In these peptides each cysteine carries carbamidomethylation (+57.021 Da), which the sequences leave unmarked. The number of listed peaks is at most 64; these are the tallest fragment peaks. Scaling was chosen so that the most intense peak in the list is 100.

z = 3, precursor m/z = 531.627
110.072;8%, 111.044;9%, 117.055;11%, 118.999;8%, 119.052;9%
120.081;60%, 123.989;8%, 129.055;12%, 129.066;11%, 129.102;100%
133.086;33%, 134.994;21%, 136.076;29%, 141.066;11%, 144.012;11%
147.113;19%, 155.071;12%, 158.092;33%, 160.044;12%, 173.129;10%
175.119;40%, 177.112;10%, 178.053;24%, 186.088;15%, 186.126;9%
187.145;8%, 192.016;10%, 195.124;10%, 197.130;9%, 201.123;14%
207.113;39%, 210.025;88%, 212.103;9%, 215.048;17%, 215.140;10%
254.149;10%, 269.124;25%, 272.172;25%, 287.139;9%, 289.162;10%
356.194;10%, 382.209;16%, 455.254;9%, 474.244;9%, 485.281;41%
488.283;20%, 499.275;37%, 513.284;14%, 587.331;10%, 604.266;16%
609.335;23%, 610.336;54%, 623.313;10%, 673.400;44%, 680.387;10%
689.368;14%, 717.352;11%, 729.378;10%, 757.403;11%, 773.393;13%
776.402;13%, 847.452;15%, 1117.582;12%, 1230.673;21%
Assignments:
  175.119 y1+ +R
  488.283 y4+ +DVV
  673.400 y6+ +GK
  1117.582 y10+
  1230.673 y11+ +I
  158.092 y1-NH3+
  207.113 a2+
  120.081 imm F
Hits:
1) SFKIEDTVGKDVVR, 90%
Chemical formula: C70H117N19O23
Backbone bonds with an ion: 5 of 13
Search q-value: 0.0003
Source protein: Putative glucokinase-2 (EMI2, Q04409)
Location: 184-197
Protein's organism: Saccharomyces cerevisiae

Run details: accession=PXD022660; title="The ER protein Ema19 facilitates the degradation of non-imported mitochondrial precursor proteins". Organisms in this study: Chlamydomonas reinhardtii and Saccharomyces cerevisiae. Conditions of this sample: material: cell lysate; medium: full medium with 2% glucose; extract: GFP-Trap co-immunoprecipitation, on-bead tryptic digest. The protease here was trypsin. Measurements were performed with Q Exactive HF as the instrument. These are deconvoluted peaks, so an ion of higher charge, the precursor included, can appear at its 1+ m/z.